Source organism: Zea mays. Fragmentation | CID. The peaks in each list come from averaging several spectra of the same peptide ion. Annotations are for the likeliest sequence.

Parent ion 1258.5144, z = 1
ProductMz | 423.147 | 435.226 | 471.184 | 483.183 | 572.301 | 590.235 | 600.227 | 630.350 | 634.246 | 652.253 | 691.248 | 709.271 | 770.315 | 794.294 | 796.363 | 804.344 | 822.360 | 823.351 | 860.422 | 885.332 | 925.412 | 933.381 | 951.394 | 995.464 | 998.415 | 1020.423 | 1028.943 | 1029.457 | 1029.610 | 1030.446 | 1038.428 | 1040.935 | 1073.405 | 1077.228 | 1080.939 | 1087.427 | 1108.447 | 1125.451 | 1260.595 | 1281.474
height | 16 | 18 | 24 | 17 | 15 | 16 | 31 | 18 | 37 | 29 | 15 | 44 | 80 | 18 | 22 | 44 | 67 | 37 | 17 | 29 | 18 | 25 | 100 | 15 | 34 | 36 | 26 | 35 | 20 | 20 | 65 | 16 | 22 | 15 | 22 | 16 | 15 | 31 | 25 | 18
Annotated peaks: 634.246 = b_5-H2O; 652.253 = b_5; 709.271 = b_6; 770.315 = y_7; 804.344 = b_7-H2O; 822.360 = b_7; 823.351 = b_7 isotope; 885.332 = y_8; 933.381 = b_8-H2O; 951.394 = b_8; 998.415 = y_9; 1020.423 = b_9-H2O; 1038.428 = b_9; 1125.451 = b_10
Match: EMLDYGLESSD - 0.99
Molecular formula: C52H79N11O23S
Calculated monoisotopic mass: 1257.5071 Da
Matched intensity: 56%
Cleavages seen: 9 of 10
Residues the ladder does not order: E1-M2